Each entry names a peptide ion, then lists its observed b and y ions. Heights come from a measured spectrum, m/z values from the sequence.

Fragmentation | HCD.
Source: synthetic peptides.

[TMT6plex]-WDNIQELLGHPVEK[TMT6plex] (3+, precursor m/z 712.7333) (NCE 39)
[351.223,9.0] [y4++] [376.276,19.0] [y1] [416.250,4.0] [b1] [419.753,5.0] [y5++] [448.264,2.0] [y6++] [504.806,1.0] [y7++] [505.318,28.0] [y2] [531.276,10.0] [b2]
[604.387,15.0] [y3] [645.319,22.0] [b3] [701.440,100.0] [y4] [718.380,2.0] [b10++] [758.403,18.0] [b4] [838.498,2.0] [y5] [886.462,10.0] [b5] [895.520,7.0] [y6]
[1008.604,2.0] [y7] [1015.505,23.0] [b6] [1128.589,11.0] [b7] [1241.673,4.0] [b8] [1298.694,7.0] [b9]

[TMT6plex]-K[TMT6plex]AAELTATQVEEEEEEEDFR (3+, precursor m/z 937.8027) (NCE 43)
[175.119,27.0] [y1] [294.218,5.0] [b1++] [322.187,100.0] [y2] [329.736,9.0] [b2++] [365.255,18.0] [b3++] [429.776,85.0] [b4++] [437.214,7.0] [y3] [486.318,37.0] [b5++]
[536.842,42.0] [b6++] [566.257,5.0] [y4] [572.361,21.0] [b7++] [587.428,11.0] [b1] [622.884,9.0] [b8++] [658.465,6.0] [b2] [686.914,4.0] [b9++] [695.299,6.0] [y5]
[729.502,7.0] [b3] [824.342,5.0] [y6] [858.545,17.0] [b4] [953.385,4.0] [y7] [971.629,7.0] [b5] [1072.677,5.0] [b6] [1082.427,4.0] [y8] [1143.714,2.0] [b7]
[1211.470,3.0] [y9] [1244.761,1.0] [b8] [1340.512,3.0] [y10] [1439.581,3.0] [y11]

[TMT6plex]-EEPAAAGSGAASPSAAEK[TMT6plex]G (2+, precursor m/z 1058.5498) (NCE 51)
[359.213,100.0] [b1] [433.297,18.0] [y2] [488.255,64.0] [b2] [562.340,7.0] [y3] [585.308,28.0] [b3] [633.377,6.0] [y4] [656.345,32.0] [b4] [704.414,3.0] [y5]
[727.382,20.0] [b5] [798.419,6.0] [b6] [855.441,4.0] [b7] [888.499,3.0] [y7] [942.473,1.0] [b8] [999.494,4.0] [b9] [1070.532,2.0] [b10] [1141.569,1.0] [b11]

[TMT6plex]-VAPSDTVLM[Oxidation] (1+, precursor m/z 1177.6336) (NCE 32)
[166.053,2.0] [y1] [279.137,5.0] [y2] [329.239,53.0] [b1] [400.276,97.0] [b2] [497.328,3.0] [b3] [584.361,9.0] [b4] [699.387,100.0] [b5] [778.365,10.0] [y7]
[800.435,48.0] [b6] [849.402,5.0] [y8] [899.504,60.0] [b7] [1012.588,41.0] [b8]

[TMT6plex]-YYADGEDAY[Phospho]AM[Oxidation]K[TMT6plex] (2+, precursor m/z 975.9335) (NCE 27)
[376.276,20.0] [y1] [393.234,27.0] [b1] [523.311,8.0] [y2] [556.297,20.0] [b2] [594.348,8.0] [y3] [627.334,15.0] [b3] [742.361,100.0] [b4] [779.820,2.0] [y11++]
[799.382,2.0] [b5] [837.378,4.0] [y4] [908.415,32.0] [y5] [928.425,14.0] [b6] [1023.442,9.0] [y6] [1043.452,38.0] [b7] [1114.489,3.0] [b8] [1152.485,2.0] [y7]
[1209.506,50.0] [y8] [1324.533,7.0] [y9] [1357.519,5.0] [b9] [1395.570,6.0] [y10] [1428.556,3.0] [b10] [1558.633,7.0] [y11] [1575.591,3.0] [b11]

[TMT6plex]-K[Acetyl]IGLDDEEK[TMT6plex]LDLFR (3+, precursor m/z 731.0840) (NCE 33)
[175.119,38.0] [y1] [322.187,6.0] [y2] [400.276,48.0] [b1] [435.271,100.0] [y3] [510.824,16.0] [y6++] [513.360,20.0] [b2] [550.298,5.0] [y4] [570.381,13.0] [b3]
[575.345,16.0] [y7++] [639.866,59.0] [y8++] [663.382,4.0] [y5] [683.465,13.0] [b4] [697.380,51.0] [y9++] [754.893,5.0] [y10++] [764.935,11.0] [b9++] [798.492,37.0] [b5]
[811.435,3.0] [y11++] [821.477,6.0] [b10++] [839.946,17.0] [y12++] [878.990,65.0] [b11++] [896.488,16.0] [y13++] [913.519,31.0] [b6] [935.532,7.0] [b12++] [1009.067,22.0] [b13++]

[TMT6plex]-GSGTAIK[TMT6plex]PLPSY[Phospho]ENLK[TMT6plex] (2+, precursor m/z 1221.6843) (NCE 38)
[287.192,6.0] [b1] [374.224,9.0] [b2] [376.276,72.0] [y1] [431.245,9.0] [b3] [489.360,25.0] [y2] [532.293,23.0] [b4] [603.403,16.0] [y3] [642.408,10.0] [b9++]
[716.414,64.0] [b6] [732.445,10.0] [y4] [863.981,11.0] [y10++] [920.523,5.0] [y11++] [975.475,6.0] [y5] [977.508,6.0] [b14++] [1034.050,5.0] [b15++] [1062.507,6.0] [y6]
[1073.672,100.0] [b7] [1159.560,60.0] [y7] [1170.725,10.0] [b8] [1283.809,36.0] [b9] [1369.697,57.0] [y9] [1726.954,8.0] [y10]

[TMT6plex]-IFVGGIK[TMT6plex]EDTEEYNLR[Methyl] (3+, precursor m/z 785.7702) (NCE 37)
[189.135,72.0] [y1] [302.219,8.0] [y2] [343.254,100.0] [b1] [490.323,60.0] [b2] [579.325,29.0] [y4] [587.392,23.0] [b7++] [589.391,38.0] [b3] [646.413,13.0] [b4]
[651.913,21.0] [b8++] [703.434,19.0] [b5] [708.367,21.0] [y5] [709.426,88.0] [b9++] [759.950,8.0] [b10++] [770.396,15.0] [y10++] [816.518,13.0] [b6] [824.472,26.0] [b11++]
[826.938,4.0] [y11++] [837.410,8.0] [y6] [855.449,13.0] [y12++] [883.960,50.0] [y13++] [888.993,45.0] [b12++] [933.494,26.0] [y14++] [938.458,64.0] [y7] [970.524,20.0] [b13++]
[1007.028,68.0] [y15++] [1027.546,27.0] [b14++] [1053.485,15.0] [y8] [1084.088,9.0] [b15++] [1182.527,12.0] [y9] [1709.891,5.0] [y12] [1766.912,5.0] [y13]

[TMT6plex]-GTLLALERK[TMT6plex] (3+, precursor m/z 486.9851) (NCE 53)
[266.692,6.0] [y2++] [287.192,26.0] [b1] [376.276,40.0] [y1] [388.239,100.0] [b2] [423.274,1.0] [y5++] [501.323,92.0] [b3] [532.377,2.0] [y2] [614.407,38.0] [b4]
[685.445,15.0] [b5] [798.529,1.0] [b6] [845.541,1.0] [y5] [958.625,1.0] [y6]

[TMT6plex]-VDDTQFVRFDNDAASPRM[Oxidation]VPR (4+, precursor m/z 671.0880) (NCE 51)
[175.119,100.0] [y1] [272.172,71.0] [y2] [329.239,36.0] [b1] [371.240,25.0] [y3] [386.218,10.0] [y6++] [444.266,58.0] [b2] [518.276,5.0] [y4] [558.285,5.0] [y10++]
[559.292,95.0] [b3] [595.822,4.0] [b8++] [660.340,22.0] [b4] [669.356,1.0] [b9++] [726.870,15.0] [b10++] [783.891,6.0] [b11++] [788.399,26.0] [b5] [841.405,18.0] [b12++]
[876.923,2.0] [b13++] [912.442,2.0] [b14++] [935.467,10.0] [b6] [1034.536,5.0] [b7]

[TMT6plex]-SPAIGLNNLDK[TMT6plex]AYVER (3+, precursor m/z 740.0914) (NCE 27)
[175.119,55.6] [y1] [317.202,66.7] [b1] [485.292,33.3] [b3] [497.798,100.0] [y6++] [598.376,22.2] [b4] [655.398,33.3] [b5] [768.482,11.1] [b6] [791.472,11.1] [b11++]
[810.949,22.2] [y12++] [826.990,11.1] [b12++] [867.491,22.2] [y13++] [882.525,11.1] [b7] [908.522,22.2] [b13++] [951.536,88.9] [y15++] [994.588,22.2] [y6] [996.568,22.2] [b8]
[1022.578,44.4] [b15++] [1109.615,11.1] [y7] [1224.679,33.3] [b10]

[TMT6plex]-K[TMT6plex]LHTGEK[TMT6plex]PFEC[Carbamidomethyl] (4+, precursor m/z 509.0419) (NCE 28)
[179.048,20.0] [y1] [308.091,4.0] [y2] [375.566,2.0] [b6+++] [419.289,6.0] [b3++] [455.159,1.0] [y3] [469.813,1.0] [b4++] [494.652,100.0] [b7+++] [527.003,3.0] [b8+++]
[552.212,12.0] [y4] [562.845,4.0] [b6++] [576.025,29.0] [b9+++] [619.040,43.0] [b10+++]

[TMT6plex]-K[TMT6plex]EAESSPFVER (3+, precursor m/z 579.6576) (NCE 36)
[175.119,68.0] [y1] [294.218,9.0] [b1++] [304.162,5.0] [y2] [324.179,5.0] [y5++] [358.739,38.0] [b2++] [394.258,14.0] [b3++] [403.230,4.0] [y3] [458.779,33.0] [b4++]
[502.295,25.0] [b5++] [545.811,87.0] [b6++] [550.298,5.0] [y4] [587.428,2.0] [b1] [594.337,13.0] [b7++] [647.351,23.0] [y5] [667.871,100.0] [b8++] [717.406,30.0] [b9++]
[734.383,9.0] [y6] [781.927,33.0] [b10++] [821.415,21.0] [y7] [916.550,3.0] [b4] [950.458,10.0] [y8] [1003.582,2.0] [b5] [1021.495,14.0] [y9] [1090.615,6.0] [b6]
[1150.537,10.0] [y10] [1334.736,1.0] [b8]

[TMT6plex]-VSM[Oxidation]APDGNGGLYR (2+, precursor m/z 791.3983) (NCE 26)
[175.119,16.0] [y1] [329.239,37.0] [b1] [338.182,2.0] [y2] [416.271,10.0] [b2] [508.288,2.0] [y4] [563.306,9.0] [b3] [565.309,2.0] [y5] [634.343,17.0] [b4]
[679.352,1.0] [y6] [736.374,100.0] [y7] [846.423,57.0] [b6] [851.401,2.0] [y8] [903.444,1.0] [b7] [948.453,23.0] [y9] [1019.490,11.0] [y10] [1074.509,2.0] [b9]
[1131.530,5.0] [b10] [1166.526,4.0] [y11] [1244.614,5.0] [b11] [1253.558,21.0] [y12] [1407.678,6.0] [b12]